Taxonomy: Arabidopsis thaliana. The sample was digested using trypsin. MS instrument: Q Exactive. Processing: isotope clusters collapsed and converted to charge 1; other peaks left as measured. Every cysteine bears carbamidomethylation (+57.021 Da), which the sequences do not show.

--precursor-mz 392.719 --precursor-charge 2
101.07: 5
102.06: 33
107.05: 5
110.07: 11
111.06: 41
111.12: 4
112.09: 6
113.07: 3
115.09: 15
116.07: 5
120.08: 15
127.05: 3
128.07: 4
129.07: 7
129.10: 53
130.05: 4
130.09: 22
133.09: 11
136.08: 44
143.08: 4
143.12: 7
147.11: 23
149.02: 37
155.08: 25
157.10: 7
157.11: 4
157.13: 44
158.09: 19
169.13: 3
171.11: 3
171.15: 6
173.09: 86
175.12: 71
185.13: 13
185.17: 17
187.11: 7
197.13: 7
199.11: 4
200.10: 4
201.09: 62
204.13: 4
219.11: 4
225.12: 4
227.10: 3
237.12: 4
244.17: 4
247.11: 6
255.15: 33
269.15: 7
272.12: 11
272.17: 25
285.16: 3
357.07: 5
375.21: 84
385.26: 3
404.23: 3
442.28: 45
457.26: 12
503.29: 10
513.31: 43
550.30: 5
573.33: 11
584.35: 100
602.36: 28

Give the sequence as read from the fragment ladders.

Precursor (2+) at m/z 392.719: neutral mass 783.423 Da.

y series | from C-terminus | start H2O + H+ (19.018):
y1 175.12: +156.10 = R
y2 272.17: +97.05 = P
y3 385.26: +113.09 = L/I
y4 442.28: +57.02 = G
y5 513.31: +71.03 = A
y6 584.35: +71.04 = A
Last y ion to whole peptide (MH+): 200.08 = a gap, perhaps A + E

b series from the N-terminal end, starting value H+ (1.007):
b2 201.09: +200.08 = a gap, perhaps A + E
b3 272.12: +71.03 = A

Partial sequence: [200.08]AAGLPR. Mass does not tell L from I, so L stands for either.

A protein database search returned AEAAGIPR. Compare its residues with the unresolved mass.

The gap of 200.08 is AE, calculated 200.080.
The peptide's calculated mass is 783.424 Da.

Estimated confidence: near certain
Ions assigned:
internal-AG-28: 101.07
imm. E: 102.06
imm. R-17: 112.09
internal-AA-28: 115.09
internal-AG: 129.07
internal-AA: 143.08
internal-GI-28: 143.12
y1-18: 157.11
y1-17: 158.09
internal-GI: 171.11
a2: 173.09
y1: 175.12
internal-AAG: 200.10
b2: 201.09
y2-17: 255.15
b3: 272.12
y2: 272.17
y3: 385.26
y4: 442.28
y5: 513.31
y6: 584.35